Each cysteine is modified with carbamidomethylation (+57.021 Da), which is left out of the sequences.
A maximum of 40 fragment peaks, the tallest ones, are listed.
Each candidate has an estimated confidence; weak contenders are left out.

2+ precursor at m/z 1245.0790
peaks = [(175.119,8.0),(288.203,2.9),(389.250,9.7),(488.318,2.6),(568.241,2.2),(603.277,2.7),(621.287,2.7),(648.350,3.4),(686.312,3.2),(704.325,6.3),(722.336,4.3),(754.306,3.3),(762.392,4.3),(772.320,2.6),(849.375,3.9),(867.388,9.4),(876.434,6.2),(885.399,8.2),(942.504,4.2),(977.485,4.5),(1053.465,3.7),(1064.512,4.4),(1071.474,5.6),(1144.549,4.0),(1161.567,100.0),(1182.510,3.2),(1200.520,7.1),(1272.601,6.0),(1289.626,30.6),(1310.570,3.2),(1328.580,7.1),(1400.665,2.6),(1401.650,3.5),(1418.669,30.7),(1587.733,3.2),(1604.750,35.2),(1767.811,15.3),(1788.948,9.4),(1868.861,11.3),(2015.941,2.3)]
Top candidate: LADSSFTYWEQPSTNNCVTIR
Confidence: 99%
PTMs: only the fixed ones
Elemental formula: C108H161N29O37S
Monoisotopic mass: 2488.1329 Da
Intensity explained: 92%
Backbone bonds with an ion: 16 of 20
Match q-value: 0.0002
Stretches of unproven order: L1-S5
Identified fragments: 175.119 [y1 +R], 288.203 [y2 +I], 389.250 [y3 +T], 488.318 [y4 +V], 648.350 [y5 +C], 762.392 [y6 +N], 876.434 [y7 +N], 977.485 [y8 +T], 1064.512 [y9 +S], 1161.567 [y10 +P], 1289.626 [y11 +Q], 1418.669 [y12 +E], 1604.750 [y13 +W], 1767.811 [y14 +Y], 1868.861 [y15 +T], 2015.941 [y16 +F], 621.287 [b6], 722.336 [b7 +T], 885.399 [b8 +Y], 1071.474 [b9 +W], 1200.520 [b10 +E], 1328.580 [b11 +Q], 1144.549 [y10-NH3], 1272.601 [y11-NH3], 1400.665 [y12-H2O], 1401.650 [y12-NH3], 1587.733 [y13-NH3], 603.277 [b6-H2O], 704.325 [b7-H2O], 867.388 [b8-H2O], 1053.465 [b9-H2O], 1182.510 [b10-H2O], 1310.570 [b11-H2O]

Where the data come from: Peptides were produced with trypsin as the protease. Fragmentation: HCD; instrument: Q Exactive.